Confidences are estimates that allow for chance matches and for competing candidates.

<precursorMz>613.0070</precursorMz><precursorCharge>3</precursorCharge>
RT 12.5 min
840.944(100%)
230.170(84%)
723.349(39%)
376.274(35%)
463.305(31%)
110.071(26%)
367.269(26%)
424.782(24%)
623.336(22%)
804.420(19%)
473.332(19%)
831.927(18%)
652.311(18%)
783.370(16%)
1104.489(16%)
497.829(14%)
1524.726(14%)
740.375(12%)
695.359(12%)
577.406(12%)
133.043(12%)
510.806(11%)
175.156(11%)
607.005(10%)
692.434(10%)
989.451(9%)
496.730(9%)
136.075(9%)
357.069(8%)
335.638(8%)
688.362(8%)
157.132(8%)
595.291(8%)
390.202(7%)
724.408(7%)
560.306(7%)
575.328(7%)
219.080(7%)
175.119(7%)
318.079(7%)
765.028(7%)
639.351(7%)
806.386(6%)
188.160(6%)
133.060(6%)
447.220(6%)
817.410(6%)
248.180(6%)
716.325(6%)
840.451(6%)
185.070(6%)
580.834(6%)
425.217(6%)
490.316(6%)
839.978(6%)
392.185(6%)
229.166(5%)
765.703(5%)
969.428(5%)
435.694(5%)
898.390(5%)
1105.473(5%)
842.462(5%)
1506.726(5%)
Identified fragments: 376.274 -> y1 +K[+229.1629] | 367.269 -> y2 2+ +K[+229.1629] | 424.782 -> y3 2+ +D | 510.806 -> y5 2+ +GD | 575.328 -> y6 2+ +E | 639.351 -> y7 2+ +Q | 724.408 -> y9 2+ +GL | 390.202 -> b1 +[+229.1629]-C[+57.0215] | 447.220 -> b2 +G | 560.306 -> b3 +L | 688.362 -> b4 +Q | 817.410 -> b5 +E | 989.451 -> b7 +GD | 1104.489 -> b8 +D | 607.005 -> precursor-H2O 3+ | 133.043 -> C(cam) immonium | 230.170 -> whole tag
Top hit: [+229.1629]-C[+57.0215]GLQEGDDK[+229.1629]K[+229.1629] - high, 99%
PTMs: a TMT 6/10/11-plex tag on the N-terminus, carbamidomethylation on C1, a TMT 6/10/11-plex tag on K9 and a TMT 6/10/11-plex tag on K10 | Monoisotopic mass: 1836.0020 Da | Precursor error: -1.5 ppm | Intensity explained: 33% | Protein match: Marker of proliferation Ki-67 (MKI67, A0A8V0XI12) | Position in protein: 2106-2115 | Order taken from the database: G6-D7
Likely also present: [+229.1629]-DSYGAM[+15.9949]ADC[+57.0215]C[+57.0215]SK[+229.1629] [z=3] - 463.305 -> y2 | 595.291 -> b3 | 623.336 -> y3 | 652.311 -> b4 | 723.349 -> b5 | 783.370 -> y4 | 898.390 -> y5 | 969.428 -> y6

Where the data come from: Source organism: Gallus gallus. Conditions of this sample: strain: specific-pathogen-free chicken; material: bursa of Fabricius; fraction: 5. The digestion used trypsin. Instrument and fragmentation method: Q Exactive Plus, HCD.